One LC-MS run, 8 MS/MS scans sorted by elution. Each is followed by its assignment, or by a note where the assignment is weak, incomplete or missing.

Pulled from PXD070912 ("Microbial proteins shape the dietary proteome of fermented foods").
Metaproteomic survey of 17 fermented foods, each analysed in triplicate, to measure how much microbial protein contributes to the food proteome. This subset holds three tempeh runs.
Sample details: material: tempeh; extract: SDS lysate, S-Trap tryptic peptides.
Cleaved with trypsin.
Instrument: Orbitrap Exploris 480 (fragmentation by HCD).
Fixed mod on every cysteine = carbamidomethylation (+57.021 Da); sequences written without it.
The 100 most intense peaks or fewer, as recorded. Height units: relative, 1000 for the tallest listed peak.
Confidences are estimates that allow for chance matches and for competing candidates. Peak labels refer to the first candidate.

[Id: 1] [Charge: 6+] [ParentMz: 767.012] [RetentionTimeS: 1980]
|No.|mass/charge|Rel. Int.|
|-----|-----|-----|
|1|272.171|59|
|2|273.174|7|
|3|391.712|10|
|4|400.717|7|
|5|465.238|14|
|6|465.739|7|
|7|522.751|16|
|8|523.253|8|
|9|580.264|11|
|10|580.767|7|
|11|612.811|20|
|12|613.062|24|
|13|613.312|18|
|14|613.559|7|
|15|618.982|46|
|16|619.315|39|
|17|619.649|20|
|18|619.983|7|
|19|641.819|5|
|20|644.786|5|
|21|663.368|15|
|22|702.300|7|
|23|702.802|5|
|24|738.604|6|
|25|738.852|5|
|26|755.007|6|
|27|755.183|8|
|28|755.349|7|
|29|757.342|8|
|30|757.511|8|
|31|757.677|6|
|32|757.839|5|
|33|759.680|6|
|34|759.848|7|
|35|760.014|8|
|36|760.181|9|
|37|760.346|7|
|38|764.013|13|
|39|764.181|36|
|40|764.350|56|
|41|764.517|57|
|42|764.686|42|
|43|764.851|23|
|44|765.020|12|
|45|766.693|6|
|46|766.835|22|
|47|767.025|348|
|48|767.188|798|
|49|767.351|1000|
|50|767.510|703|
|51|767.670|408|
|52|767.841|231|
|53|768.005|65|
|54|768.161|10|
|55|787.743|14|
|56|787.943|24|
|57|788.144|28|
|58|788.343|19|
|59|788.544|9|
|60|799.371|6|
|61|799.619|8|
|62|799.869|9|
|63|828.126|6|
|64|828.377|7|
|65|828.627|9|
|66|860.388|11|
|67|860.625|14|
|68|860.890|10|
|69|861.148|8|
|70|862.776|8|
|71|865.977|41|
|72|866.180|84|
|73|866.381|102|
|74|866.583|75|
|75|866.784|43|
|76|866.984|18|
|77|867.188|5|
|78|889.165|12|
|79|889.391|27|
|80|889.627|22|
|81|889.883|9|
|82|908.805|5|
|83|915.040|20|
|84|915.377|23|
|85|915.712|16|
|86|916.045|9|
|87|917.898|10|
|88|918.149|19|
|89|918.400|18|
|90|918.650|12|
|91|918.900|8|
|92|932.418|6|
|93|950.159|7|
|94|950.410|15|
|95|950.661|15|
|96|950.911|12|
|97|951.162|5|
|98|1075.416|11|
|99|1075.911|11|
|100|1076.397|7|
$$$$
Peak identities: -
Proposed peptides: no reliable match

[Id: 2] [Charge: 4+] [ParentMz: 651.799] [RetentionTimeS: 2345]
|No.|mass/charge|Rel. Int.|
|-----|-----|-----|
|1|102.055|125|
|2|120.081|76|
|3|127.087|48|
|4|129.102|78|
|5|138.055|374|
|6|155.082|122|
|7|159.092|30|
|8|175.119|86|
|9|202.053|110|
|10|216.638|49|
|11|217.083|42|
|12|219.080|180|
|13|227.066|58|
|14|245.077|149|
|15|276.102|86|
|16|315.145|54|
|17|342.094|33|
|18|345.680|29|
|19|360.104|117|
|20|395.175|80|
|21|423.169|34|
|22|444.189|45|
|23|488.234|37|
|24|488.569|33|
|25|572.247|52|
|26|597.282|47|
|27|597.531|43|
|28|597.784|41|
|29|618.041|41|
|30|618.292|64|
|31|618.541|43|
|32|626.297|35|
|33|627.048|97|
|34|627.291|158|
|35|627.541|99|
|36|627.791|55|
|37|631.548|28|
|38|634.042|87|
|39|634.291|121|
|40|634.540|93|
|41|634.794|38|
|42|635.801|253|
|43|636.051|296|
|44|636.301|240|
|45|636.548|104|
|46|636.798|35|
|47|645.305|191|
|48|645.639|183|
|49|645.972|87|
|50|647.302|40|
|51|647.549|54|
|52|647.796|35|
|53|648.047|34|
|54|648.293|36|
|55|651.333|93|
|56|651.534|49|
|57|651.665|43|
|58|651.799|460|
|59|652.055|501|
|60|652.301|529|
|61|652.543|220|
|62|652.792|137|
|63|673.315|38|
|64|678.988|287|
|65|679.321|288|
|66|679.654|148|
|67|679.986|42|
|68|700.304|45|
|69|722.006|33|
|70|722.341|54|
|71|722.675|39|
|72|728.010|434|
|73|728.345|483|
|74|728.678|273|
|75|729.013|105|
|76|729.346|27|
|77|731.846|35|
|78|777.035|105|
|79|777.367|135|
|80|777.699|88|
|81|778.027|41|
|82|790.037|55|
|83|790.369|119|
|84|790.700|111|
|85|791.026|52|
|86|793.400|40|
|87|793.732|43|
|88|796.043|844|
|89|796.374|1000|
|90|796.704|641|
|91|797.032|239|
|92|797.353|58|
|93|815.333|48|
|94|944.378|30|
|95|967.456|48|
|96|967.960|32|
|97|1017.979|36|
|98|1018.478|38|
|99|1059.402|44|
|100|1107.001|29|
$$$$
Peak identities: 175.119 y1 +R | 216.638 y3++ +TR | 345.680 y5++ +EE | 731.846 y11++ | 488.234 y11+++ | 626.297 y15+++ | 967.456 y16++ +G | 645.305 y16+++ | 1017.979 y17++ +T | 678.988 y17+++ | 728.010 y18+++ +F | 777.035 y19+++ +F | 796.043 y20+++ +G | 597.282 y20++++ | 634.042 y21++++ +M[Oxidation] | 219.080 b2 +AM[Oxidation] | 276.102 b3 +G | 423.169 b4 +F | 155.082 b2-CH4SO | 395.175 a4 | 635.801 precursor-CH4SO++++ | 647.302 precursor-H2O++++ | 647.549 precursor-NH3++++ | 651.799 precursor++++ | 102.055 immonium E | 120.081 immonium F | 488.569 y11+++ isotope | 597.531 y20++++ isotope | 597.784 y20++++ 2nd isotope | 634.291 y21++++ isotope | 634.540 y21++++ 2nd isotope | 634.794 y21++++ 3rd isotope | 636.051 precursor-CH4SO++++ isotope | 636.301 precursor-CH4SO++++ 2nd isotope | 636.548 precursor-CH4SO++++ 3rd isotope | 645.639 y16+++ isotope | 645.972 y16+++ 2nd isotope | 647.796 precursor-NH3++++ isotope | 648.047 precursor-NH3++++ 2nd isotope | 648.293 precursor-NH3++++ 3rd isotope | 652.055 precursor++++ isotope | 652.301 precursor++++ 2nd isotope | 679.321 y17+++ isotope | 679.654 y17+++ 2nd isotope | 679.986 y17+++ 3rd isotope | 728.345 y18+++ isotope | 728.678 y18+++ 2nd isotope | 729.013 y18+++ 3rd isotope | 777.367 y19+++ isotope | 777.699 y19+++ 2nd isotope | 778.027 y19+++ 3rd isotope | 796.374 y20+++ isotope | 796.704 y20+++ 2nd isotope | 797.032 y20+++ 3rd isotope | 967.960 y16++ isotope | 1018.478 y17++ isotope
Proposed peptides:
  AM[Oxidation]GFFTGGNKDQTREEEEETRR: near certain, 99%
Share of listed intensity explained: 75%
Cleavages seen: 11 of 21
Order not shown by the fragments: G8-D11, Q12-E17, T20-R21

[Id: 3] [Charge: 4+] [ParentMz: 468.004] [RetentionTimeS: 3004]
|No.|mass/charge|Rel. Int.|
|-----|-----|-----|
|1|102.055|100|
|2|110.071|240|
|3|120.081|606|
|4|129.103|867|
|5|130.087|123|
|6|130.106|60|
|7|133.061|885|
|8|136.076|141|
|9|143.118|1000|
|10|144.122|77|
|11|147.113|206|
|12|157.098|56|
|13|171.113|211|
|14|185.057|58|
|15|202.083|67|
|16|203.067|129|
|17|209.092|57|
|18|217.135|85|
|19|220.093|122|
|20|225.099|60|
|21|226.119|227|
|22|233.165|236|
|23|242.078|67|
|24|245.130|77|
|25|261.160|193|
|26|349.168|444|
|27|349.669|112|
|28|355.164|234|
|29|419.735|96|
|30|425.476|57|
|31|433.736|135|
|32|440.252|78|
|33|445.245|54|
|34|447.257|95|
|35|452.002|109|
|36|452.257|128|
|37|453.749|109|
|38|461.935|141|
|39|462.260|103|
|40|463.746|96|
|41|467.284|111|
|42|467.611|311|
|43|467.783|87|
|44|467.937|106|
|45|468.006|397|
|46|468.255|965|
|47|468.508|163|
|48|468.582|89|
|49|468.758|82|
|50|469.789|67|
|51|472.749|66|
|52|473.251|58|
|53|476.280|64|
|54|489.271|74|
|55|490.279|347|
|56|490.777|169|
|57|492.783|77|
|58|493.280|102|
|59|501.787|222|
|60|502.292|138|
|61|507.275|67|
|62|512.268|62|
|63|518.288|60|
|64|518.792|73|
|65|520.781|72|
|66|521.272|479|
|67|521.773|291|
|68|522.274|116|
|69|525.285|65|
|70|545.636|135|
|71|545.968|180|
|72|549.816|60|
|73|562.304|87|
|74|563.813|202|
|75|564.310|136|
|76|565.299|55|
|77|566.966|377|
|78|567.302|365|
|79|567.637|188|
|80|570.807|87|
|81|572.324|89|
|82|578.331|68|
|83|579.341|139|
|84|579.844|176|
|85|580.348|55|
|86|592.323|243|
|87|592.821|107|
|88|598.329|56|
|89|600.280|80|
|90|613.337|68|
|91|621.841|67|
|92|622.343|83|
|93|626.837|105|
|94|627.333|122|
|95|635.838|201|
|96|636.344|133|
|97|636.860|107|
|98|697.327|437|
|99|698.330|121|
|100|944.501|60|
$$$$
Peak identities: 147.113 y1 +K | 349.168 y3 +SD | 600.280 y6 +GGH | 697.327 y7 +P | 598.329 y11++ | 566.966 y15+++ | 425.476 y15++++ | 453.749 y16++++ +I | 171.113 b2 +GI | 461.935 b13+++ | 129.103 y1-H2O | 130.087 y1-NH3 | 578.331 b10-NH3++ | 143.118 a2 | 452.002 precursor-CH4SO++++ | 463.746 precursor-NH3++++ | 468.006 precursor++++ | 102.055 immonium E | 110.071 immonium H | 130.106 y1-H2O isotope | 144.122 a2 isotope | 452.257 precursor-CH4SO++++ isotope | 567.302 y15+++ isotope | 567.637 y15+++ 2nd isotope | 698.330 y7 isotope
Proposed peptides:
  GIM[Oxidation]DKIKEKLPGGHSDK: very likely, 90%
Share of listed intensity explained: 35%
Cleavages seen: 8 of 16
Order not shown by the fragments: M3-I6, K7-L10, S15-D16

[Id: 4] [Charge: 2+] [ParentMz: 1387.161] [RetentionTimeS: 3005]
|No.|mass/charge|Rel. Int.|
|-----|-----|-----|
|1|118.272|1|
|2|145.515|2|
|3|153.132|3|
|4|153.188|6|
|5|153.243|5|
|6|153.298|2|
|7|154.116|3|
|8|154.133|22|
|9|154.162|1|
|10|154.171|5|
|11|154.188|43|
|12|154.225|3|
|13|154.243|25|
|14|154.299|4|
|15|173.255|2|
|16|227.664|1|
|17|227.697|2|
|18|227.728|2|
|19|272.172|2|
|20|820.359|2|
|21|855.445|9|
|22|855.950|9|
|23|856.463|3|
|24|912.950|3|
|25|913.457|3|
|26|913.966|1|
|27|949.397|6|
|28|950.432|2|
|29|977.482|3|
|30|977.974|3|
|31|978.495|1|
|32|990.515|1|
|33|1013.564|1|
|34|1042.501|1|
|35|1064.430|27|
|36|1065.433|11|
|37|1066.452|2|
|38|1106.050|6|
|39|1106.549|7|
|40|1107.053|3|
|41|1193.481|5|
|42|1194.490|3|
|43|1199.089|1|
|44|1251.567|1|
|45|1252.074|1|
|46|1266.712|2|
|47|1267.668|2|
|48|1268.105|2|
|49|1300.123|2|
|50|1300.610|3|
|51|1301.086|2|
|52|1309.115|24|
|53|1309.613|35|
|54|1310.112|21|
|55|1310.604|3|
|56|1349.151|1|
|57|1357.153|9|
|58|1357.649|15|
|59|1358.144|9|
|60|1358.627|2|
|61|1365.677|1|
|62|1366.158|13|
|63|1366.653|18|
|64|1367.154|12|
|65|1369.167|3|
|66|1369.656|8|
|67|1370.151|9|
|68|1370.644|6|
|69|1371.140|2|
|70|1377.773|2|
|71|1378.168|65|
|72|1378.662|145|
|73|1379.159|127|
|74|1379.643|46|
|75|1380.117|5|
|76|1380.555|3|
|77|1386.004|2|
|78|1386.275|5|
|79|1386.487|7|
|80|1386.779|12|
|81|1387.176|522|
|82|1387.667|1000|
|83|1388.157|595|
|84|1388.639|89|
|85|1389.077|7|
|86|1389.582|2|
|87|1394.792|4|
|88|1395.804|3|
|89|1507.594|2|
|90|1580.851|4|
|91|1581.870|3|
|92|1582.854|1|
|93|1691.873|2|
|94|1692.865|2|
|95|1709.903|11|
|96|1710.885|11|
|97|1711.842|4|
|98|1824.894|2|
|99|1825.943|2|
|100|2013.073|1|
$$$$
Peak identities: 272.172 y2 +PR | 1013.564 y8 | 1266.712 y10 +PR | 1394.792 y11 +Q | 1580.851 y13 +GE | 1709.903 y14 +E | 855.445 y14++ | 1824.894 y15 +D | 912.950 y15++ | 977.482 y16++ +E | 1106.050 y18++ +KE | 1199.089 y20++ +GE | 820.359 b7 | 949.397 b8 +E | 1064.430 b9 +D | 1193.481 b10 +E | 1507.594 b13 +GEQ | 1251.567 b21++ | 1300.123 b22++ +P | 1377.773 y11-NH3 | 1691.873 y14-H2O | 1378.168 precursor-H2O++ | 1378.662 precursor-NH3++ | 855.950 y14++ isotope | 913.457 y15++ isotope | 913.966 y15++ 2nd isotope | 1065.433 b9 isotope | 1106.549 y18++ isotope | 1107.053 y18++ 2nd isotope | 1194.490 b10 isotope | 1252.074 b21++ isotope | 1379.159 precursor-NH3++ isotope | 1395.804 y11 isotope | 1692.865 y14-H2O isotope
Proposed peptides:
  [Gln->pyro-Glu]-QQHGEKEEDEGEQPRPFPFPRPR: very likely, 90%
Share of listed intensity explained: 15%
Cleavages seen: 11 of 22
Order not shown by the fragments: Q1-H3, G4-E5, K6-E7, G11-E12, P14-R15, P16-R21

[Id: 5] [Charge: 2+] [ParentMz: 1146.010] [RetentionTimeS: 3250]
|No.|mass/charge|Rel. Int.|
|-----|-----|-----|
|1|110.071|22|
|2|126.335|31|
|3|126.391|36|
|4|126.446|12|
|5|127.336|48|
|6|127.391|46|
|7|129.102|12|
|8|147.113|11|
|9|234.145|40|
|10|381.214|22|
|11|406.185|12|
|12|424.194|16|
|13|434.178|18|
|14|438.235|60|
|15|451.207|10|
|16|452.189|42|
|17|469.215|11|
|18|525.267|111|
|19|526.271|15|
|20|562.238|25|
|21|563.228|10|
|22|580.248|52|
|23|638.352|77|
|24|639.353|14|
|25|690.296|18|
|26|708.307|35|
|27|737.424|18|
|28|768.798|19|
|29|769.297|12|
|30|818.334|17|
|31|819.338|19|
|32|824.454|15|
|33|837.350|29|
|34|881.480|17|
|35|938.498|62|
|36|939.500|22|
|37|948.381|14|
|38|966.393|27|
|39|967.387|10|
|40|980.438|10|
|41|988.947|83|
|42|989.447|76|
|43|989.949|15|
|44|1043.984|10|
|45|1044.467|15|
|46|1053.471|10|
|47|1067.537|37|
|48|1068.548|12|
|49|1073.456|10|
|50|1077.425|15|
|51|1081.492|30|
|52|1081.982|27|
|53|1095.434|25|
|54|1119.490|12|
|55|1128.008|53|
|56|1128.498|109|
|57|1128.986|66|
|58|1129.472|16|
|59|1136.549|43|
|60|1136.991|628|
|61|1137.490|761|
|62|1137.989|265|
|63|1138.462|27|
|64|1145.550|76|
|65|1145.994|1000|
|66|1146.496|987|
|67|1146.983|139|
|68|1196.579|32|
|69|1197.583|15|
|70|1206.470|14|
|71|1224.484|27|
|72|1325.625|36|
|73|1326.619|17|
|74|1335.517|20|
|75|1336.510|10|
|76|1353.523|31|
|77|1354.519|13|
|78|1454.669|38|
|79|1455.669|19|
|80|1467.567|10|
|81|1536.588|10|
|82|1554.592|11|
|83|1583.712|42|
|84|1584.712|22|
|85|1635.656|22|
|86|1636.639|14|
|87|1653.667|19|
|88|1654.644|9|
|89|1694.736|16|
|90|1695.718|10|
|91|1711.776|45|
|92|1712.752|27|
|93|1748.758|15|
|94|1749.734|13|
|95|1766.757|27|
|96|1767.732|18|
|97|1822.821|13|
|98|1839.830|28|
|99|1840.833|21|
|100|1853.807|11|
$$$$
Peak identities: 147.113 y1 +K | 234.145 y2 +S | 381.214 y3 +F | 438.235 y4 +G | 525.267 y5 +S | 638.352 y6 +L | 737.424 y7 +V | 824.454 y8 +S | 881.480 y9 +G | 938.498 y10 +G | 1067.537 y11 +E | 1196.579 y12 +E | 1325.625 y13 +E | 1454.669 y14 +E | 1583.712 y15 +E | 1711.776 y16 +Q | 1839.830 y17 +Q | 988.947 y18++ +H | 1081.492 y20++ +GQ | 451.207 b4 | 129.102 y1-H2O | 1694.736 y16-NH3 | 1822.821 y17-NH3 | 980.438 y18-NH3++ | 1044.467 y19-NH3++ | 434.178 b4-NH3 | 562.238 b5-NH3 | 690.296 b6-NH3 | 819.338 b7-NH3 | 948.381 b8-NH3 | 1077.425 b9-NH3 | 1206.470 b10-NH3 | 1335.517 b11-NH3 | 1536.588 b14-NH3 | 768.798 b14-NH3++ | 1635.656 b15-NH3 | 818.334 b15-NH3++ | 110.071 immonium H | 526.271 y5 isotope | 639.353 y6 isotope | 769.297 b14-NH3++ isotope | 939.500 y10 isotope | 989.447 y18++ isotope | 989.949 y18++ 2nd isotope | 1068.548 y11 isotope | 1197.583 y12 isotope | 1326.619 y13 isotope | 1336.510 b11-NH3 isotope | 1455.669 y14 isotope | 1584.712 y15 isotope | 1840.833 y17 isotope
Proposed peptides:
  QGQHQQEEEEEGGSVLSGFSK as its M+1 isotope: very likely, 90%
Share of listed intensity explained: 22%
Cleavages seen: 19 of 20
Order not shown by the fragments: G2-Q3

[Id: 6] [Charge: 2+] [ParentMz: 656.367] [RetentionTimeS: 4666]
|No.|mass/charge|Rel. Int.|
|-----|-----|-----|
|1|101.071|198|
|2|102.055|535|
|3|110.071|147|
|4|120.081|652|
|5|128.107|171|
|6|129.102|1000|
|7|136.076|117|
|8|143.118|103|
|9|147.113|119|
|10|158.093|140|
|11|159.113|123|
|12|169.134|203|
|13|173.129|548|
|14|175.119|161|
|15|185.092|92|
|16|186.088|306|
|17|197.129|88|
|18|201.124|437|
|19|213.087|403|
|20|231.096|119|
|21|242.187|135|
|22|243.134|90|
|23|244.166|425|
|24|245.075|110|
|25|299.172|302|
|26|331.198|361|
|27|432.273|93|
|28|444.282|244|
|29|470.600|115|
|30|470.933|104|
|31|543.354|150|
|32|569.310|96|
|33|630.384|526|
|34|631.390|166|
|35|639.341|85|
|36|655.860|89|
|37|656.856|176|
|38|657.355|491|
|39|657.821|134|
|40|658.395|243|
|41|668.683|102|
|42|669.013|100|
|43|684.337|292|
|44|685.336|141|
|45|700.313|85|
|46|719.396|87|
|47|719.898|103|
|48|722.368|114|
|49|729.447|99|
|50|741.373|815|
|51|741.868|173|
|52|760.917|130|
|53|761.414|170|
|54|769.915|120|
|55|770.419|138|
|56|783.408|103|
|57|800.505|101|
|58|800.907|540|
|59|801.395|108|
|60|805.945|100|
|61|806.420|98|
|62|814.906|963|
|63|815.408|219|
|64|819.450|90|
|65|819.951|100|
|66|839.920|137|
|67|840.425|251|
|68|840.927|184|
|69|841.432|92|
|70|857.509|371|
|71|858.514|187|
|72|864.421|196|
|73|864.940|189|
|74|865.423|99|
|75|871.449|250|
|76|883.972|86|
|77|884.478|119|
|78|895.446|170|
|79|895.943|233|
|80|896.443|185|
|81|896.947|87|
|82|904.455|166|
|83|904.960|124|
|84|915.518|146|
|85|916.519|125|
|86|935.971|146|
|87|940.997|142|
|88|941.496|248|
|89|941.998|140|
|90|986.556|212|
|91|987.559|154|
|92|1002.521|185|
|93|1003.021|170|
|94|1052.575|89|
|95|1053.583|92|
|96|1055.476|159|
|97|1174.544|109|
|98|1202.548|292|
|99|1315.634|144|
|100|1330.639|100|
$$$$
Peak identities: -
Proposed peptides: no peptide assigned
Seems to contain ions of: LRSPDDERKQIVTVEGGLSVISPK, 4+, precursor 656.62. Ions: 147.113 y1 | 244.166 y2 | 331.198 y3 | 444.282 y4 | 543.354 y5 | 630.384 y6 | 857.509 y9 | 986.556 y10

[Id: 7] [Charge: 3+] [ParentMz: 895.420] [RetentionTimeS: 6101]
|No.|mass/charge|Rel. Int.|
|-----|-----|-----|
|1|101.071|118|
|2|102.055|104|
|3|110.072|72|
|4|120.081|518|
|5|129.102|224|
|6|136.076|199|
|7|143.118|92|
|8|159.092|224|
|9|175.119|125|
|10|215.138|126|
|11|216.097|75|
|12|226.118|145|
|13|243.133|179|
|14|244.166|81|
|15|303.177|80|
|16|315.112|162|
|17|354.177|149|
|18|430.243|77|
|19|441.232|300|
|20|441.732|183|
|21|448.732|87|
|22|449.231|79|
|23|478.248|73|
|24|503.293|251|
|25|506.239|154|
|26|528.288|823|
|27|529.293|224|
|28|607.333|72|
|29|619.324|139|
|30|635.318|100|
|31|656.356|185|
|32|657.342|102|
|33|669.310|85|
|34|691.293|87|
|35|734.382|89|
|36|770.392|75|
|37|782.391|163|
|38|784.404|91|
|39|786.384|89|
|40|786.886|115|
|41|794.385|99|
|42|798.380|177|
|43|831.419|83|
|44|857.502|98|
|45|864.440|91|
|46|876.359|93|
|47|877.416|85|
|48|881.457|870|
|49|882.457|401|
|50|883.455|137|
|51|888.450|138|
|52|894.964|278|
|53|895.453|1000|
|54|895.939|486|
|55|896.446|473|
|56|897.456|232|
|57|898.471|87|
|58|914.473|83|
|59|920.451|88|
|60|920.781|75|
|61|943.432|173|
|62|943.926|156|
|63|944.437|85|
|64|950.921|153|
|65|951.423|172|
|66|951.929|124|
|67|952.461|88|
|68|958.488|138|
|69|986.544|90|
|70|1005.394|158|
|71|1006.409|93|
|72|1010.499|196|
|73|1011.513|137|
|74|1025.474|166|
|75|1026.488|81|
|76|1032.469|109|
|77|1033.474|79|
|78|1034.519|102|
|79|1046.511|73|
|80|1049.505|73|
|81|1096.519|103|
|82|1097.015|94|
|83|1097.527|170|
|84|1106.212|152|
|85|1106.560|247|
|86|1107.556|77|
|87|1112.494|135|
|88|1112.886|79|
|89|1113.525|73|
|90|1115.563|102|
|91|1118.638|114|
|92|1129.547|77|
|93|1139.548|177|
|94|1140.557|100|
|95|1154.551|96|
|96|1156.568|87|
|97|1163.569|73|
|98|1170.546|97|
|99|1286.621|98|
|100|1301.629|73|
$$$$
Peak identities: -
Proposed peptides: no reliable match

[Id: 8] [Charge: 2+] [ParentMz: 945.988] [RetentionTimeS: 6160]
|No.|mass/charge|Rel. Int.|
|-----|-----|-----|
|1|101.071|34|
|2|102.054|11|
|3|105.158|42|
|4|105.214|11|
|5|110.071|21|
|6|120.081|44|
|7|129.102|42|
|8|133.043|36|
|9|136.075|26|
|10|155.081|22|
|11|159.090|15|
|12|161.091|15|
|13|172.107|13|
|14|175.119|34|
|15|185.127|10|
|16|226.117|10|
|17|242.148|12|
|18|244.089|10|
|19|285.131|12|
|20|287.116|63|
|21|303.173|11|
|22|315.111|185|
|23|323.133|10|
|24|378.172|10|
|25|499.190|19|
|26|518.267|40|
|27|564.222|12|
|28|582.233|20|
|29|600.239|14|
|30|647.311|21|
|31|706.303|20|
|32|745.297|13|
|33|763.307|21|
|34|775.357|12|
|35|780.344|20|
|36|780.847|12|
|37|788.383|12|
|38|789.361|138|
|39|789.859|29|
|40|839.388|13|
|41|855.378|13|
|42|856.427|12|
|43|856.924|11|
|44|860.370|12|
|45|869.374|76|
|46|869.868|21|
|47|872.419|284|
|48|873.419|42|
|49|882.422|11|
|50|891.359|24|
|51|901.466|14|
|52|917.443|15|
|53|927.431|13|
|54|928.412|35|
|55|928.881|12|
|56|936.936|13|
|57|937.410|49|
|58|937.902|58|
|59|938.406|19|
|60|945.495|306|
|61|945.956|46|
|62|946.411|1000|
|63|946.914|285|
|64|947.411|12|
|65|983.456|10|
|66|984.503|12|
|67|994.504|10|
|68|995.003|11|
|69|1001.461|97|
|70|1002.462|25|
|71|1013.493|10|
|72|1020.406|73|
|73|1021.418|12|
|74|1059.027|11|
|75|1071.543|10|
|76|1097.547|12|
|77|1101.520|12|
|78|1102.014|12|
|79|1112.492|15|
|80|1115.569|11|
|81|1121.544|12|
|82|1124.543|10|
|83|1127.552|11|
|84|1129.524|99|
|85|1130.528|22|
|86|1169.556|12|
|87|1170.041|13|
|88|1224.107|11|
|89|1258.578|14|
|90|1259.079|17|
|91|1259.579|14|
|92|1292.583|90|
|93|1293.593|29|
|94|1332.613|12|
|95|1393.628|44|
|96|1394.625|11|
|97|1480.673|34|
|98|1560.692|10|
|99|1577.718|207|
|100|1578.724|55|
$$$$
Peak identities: -
Proposed peptides: no reliable match